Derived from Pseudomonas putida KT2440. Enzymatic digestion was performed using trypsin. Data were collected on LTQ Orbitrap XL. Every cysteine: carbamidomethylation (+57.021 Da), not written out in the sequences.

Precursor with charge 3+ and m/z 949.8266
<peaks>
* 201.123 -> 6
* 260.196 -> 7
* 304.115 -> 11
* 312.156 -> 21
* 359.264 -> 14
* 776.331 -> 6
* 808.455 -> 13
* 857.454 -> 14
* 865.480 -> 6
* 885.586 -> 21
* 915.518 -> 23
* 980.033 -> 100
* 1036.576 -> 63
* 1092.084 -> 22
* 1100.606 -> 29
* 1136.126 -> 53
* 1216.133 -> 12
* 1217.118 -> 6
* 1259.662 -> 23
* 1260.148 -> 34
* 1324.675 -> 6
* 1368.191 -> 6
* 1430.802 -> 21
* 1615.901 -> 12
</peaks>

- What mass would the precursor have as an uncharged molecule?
  By the relation M = (m/z − 1.00728) × 3, M is 2846.458 Da.

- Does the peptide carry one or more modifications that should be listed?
  No, nothing to report.

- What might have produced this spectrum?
  ISESCAQIETLNASTDEIGKILDVIK
Probability correct: 0.99

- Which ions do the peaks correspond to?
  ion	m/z
y18++	980.033
y19++	1036.576
y21++	1136.126
y20++	1100.606
y23++	1259.662
y17++	915.518
y20-NH3++	1092.084
y8	885.586
y13	1430.802
b3-H2O	312.156
y3	359.264
y15++	808.455
y15	1615.901
y22++	1216.133
SES internal	304.115
y2	260.196
b2	201.123
b7	776.331

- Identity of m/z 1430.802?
  Peak at m/z 1430.802, assigned y13: the last 13 residues (STDEIGKILDVIK), charge 1+.